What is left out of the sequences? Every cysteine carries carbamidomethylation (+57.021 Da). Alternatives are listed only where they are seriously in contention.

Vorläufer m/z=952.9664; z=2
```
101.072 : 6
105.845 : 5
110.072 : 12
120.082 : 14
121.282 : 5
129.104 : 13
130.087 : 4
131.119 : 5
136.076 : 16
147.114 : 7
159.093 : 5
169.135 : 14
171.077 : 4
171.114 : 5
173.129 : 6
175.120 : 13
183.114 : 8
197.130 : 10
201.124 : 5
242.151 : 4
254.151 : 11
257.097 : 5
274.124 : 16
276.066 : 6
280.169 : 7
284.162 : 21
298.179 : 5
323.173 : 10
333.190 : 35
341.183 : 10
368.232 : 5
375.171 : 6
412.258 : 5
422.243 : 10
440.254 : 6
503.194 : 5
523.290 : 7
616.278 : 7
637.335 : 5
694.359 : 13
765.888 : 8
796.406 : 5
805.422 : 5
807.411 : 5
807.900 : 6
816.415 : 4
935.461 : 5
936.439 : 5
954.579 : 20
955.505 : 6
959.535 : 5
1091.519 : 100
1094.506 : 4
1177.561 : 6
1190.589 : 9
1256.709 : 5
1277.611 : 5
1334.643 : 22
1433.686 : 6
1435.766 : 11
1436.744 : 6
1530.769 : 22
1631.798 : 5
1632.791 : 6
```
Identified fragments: y10 = 1091.519 | y3 = 333.190 | y15 = 1530.769 | y13 = 1334.643 | int(SVP) = 284.162 | b2 = 274.124 | F immonium = 120.082 | int(PV-CO) = 169.135 | y6 = 694.359 | y1 = 175.120 | int(PVG) = 254.151 | int(PV) = 197.130 | int(PVGS) = 341.183 | y11 = 1190.589 | y15 2+ = 765.888 | int(TPV-H2O) = 280.169 | int(PVGSV) = 440.254 | Q immonium = 101.072 | b3 = 375.171 | y16-NH3 2+ = 807.900 | y16 M+1 = 1632.791 | y12 = 1277.611 | y16-H2O 2+ = 807.411 | int(TPV) = 298.179 | y16 = 1631.798 | b8-H2O = 796.406 | y16 2+ = 816.415
Call: ICTPVGSVPGQDFVDGTR
Reliability: 99%
Competing matches: -
Modified residues: only the fixed ones; Molecular formula: C81H129N23O28S; Backbone bonds with an ion: 9 of 17; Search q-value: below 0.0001; Precursor neutral mass: 1903.918 Da

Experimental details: Source organism: Candida albicans. Sample conditions: material: isolated mitochondria; extract: FASP trypsin digest. Digestion enzyme: trypsin. Spectra were recorded on LTQ Orbitrap Elite using HCD fragmentation.